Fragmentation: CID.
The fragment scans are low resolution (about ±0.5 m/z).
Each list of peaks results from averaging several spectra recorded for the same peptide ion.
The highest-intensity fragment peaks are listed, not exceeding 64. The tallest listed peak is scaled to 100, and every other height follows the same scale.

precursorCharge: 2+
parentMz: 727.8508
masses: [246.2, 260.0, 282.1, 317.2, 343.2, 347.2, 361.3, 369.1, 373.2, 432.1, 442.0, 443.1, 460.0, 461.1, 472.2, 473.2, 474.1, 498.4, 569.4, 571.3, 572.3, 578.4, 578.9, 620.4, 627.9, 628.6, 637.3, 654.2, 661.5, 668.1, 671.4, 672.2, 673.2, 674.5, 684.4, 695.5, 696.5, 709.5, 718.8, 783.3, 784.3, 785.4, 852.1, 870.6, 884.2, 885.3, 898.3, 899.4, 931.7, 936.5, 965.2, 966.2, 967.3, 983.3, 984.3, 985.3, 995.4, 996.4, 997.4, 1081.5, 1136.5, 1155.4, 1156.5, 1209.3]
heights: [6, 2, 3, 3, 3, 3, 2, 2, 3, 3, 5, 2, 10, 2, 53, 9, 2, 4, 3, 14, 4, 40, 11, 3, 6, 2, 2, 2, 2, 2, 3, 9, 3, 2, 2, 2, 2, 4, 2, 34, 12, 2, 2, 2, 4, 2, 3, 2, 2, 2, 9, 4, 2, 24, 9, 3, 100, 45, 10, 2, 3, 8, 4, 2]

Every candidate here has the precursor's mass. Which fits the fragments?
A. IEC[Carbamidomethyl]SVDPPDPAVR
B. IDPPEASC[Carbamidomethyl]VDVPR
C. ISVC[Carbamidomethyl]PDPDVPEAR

Final answer: C, ISVC[Carbamidomethyl]PDPDVPEAR.

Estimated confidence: very high, 99%
Matched peaks: y2 at 246.2, b3-H2O at 282.1, a4 at 432.1, b4-H2O at 442.0, b4-H2O isotope at 443.1, b4 at 460.0, b4 isotope at 461.1, y4 at 472.2, y4 isotope at 473.2, y9²⁺ at 498.4, y5 at 571.3, y5 isotope at 572.3, y10²⁺ at 578.4, y11²⁺ at 627.9, b6-H2O at 654.2, y12²⁺ at 671.4, b6 at 672.2, b6 isotope at 673.2, y7 at 783.3, y7 isotope at 784.3, b8 at 884.2, b8 isotope at 885.3, y8 at 898.3, y8 isotope at 899.4, b9-H2O at 965.2, b9-H2O isotope at 966.2, b9 at 983.3, b9 isotope at 984.3, y9 at 995.4, y9 isotope at 996.4, y10 at 1155.4, y10 isotope at 1156.5